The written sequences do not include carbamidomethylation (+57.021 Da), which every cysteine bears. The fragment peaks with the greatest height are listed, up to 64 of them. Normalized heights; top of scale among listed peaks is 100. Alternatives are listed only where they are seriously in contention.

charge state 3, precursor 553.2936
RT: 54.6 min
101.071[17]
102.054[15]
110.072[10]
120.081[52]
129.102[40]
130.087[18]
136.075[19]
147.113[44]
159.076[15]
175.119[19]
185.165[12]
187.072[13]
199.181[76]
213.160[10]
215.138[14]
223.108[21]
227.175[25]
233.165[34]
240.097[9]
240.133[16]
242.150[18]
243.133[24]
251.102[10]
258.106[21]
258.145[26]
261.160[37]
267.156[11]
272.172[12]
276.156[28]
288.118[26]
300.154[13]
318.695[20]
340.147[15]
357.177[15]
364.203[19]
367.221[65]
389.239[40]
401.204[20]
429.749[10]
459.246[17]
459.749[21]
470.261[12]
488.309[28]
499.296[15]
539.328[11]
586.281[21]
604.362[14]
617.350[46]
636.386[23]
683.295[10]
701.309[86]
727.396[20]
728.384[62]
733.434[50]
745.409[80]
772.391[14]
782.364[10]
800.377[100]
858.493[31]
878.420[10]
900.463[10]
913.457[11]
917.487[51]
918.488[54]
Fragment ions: y1 +K = 147.11 | y2 +E = 276.16 | y3 +L = 389.24 | y4 +V = 488.31 | y5 +E = 617.35 | y6 +Q = 745.41 | y7 +I = 858.49 | y7^2 = 429.75 | b5 = 586.28 | b6 +D = 701.31 | b7 +V = 800.38 | b8 +I = 913.46 | y1-18 = 129.10 | y1-17 = 130.09 | y2-18 = 258.15 | y6-18 = 727.40 | y6-17 = 728.38 | y6-18^2 = 364.20 | b2-17 = 240.13 | b2-18^2 = 120.08 | b6-18 = 683.30 | b7-18 = 782.36 | internal AD-28 = 159.08 | internal VI-28 = 185.17 | internal AD = 187.07 | internal VI = 213.16 | internal LE-28 = 215.14 | internal QE-18 = 240.10 | internal IQ = 242.15 | internal LE = 243.13 | internal QE = 258.11 | internal QEV = 357.18 | internal VIQE = 470.26 | Imm-Q = 101.07 | Imm-E = 102.05
Best match: KQEEADVIQEVLEK
Conf.: 99%
Formula: C71H120N18O27
Precursor mass error: +1.2 ppm
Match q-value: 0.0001
Species: Mus musculus
Neutral mass: 1656.859 Da
Stretches of unproven order: K1-A5

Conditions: The biological material was derived from Mus musculus. Experimental condition: strain: E14 mouse embryonic stem cells; material: cell lysate; genotype: stable expression of human PADI4; extract: cyclic peptide pull-down. Protein cleavage by trypsin. The fragmentation method was HCD, and the measurements were made on Q Exactive.